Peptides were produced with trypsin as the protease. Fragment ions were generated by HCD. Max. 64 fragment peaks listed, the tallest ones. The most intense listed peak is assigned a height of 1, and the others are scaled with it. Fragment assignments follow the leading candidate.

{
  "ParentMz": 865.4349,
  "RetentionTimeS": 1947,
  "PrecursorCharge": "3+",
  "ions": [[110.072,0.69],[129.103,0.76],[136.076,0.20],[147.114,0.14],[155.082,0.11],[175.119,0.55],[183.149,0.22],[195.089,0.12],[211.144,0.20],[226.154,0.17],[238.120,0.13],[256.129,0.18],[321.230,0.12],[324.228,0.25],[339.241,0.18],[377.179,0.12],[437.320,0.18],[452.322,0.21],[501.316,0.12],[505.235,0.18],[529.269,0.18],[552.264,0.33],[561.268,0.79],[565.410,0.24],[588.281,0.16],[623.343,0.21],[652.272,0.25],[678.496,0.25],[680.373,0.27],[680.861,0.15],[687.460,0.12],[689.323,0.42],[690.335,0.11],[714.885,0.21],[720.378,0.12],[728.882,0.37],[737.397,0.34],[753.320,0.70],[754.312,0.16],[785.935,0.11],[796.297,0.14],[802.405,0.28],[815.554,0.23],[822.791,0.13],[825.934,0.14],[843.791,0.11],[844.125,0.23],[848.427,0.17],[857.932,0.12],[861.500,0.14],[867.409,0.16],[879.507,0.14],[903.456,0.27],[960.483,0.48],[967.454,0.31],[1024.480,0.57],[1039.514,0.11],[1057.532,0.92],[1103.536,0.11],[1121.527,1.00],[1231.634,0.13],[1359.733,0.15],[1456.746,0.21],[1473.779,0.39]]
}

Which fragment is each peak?
ion	m/z
H immonium	110.072
internal PG	155.082
y1	175.119
internal PI-CO	183.149
internal HG	195.089
internal PI	211.144
b2	226.154
internal PGT-H2O	238.120
internal PGT	256.129
b3-H2O	321.230
internal PIL	324.228
b3	339.241
y3	377.179
b4	452.322
b9(2+)	501.316
y4	505.235
y10-CH4SO(2+)	529.269
y10-H2O(2+)	552.264
y10(2+)	561.268
b5	565.410
b11(2+)	623.343
y5	652.272
b6	678.496
b12(2+)	680.373
internal PILLIH	687.460
y6-CH4SO	689.323
b13-NH3(2+)	728.882
b13(2+)	737.397
y6	753.320
y7-CH4SO	802.405
b7	815.554
y8-CH4SO	903.456
y9-CH4SO	960.483
y8	967.454
y9	1024.480
y10-CH4SO	1057.532
y10-H2O	1103.536
y10	1121.527
b12	1359.733
b13-NH3	1456.746
b13	1473.779

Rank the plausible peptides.
KPILLIHGEEDNNPGTLTM(+15.99)QSDR (prob. 0.99)

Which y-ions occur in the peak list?
y1, y3, y4, y5, y6, y8, y9 and y10.